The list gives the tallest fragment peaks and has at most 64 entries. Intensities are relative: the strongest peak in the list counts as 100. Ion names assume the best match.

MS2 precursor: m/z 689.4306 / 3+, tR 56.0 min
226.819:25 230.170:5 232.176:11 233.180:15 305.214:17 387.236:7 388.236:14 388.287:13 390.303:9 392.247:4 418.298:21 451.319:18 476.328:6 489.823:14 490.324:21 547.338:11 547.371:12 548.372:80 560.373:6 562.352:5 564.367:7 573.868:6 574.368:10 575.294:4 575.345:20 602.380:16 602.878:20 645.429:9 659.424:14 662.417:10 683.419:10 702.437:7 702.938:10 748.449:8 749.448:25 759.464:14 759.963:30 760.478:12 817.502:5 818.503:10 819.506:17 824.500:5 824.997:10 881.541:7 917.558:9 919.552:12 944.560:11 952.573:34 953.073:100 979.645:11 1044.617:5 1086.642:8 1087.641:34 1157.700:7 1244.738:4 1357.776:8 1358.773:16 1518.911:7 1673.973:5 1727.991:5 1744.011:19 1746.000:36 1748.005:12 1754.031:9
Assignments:
ion	m/z
y1 +K(tmtpro)	451.32
y2 +P	548.37
y3 +N	662.42
y4 +S	749.45
y6 +GI	919.55
y8 +PA	1087.64
y9++ +K(tmtpro)	760.48
y10++ +E	825.00
b1 +(tmtpro)-I	418.30
b2 +E	547.34
b3 +K(tmtpro)	979.65
b3++	490.32
b5++ +PA	574.37
b6++ +G	602.88
b7++ +I	659.42
b8++ +S	702.94
b9 +N	1518.91
b9++	759.96
a1	390.30
cleaved tag	305.21
Hits:
1. (tmtpro)-IEK(tmtpro)PAGISNPK(tmtpro) (confidence 99%)
Molecular formula: C75[13C]21H163N17[15N]6O25
Monoisotopic mass: 2065.2717 Da
Mass error: -0.8 ppm
Intensity explained: 40%
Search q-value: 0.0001

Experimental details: Protease: trypsin. Instrument of acquisition: Orbitrap Fusion Lumos.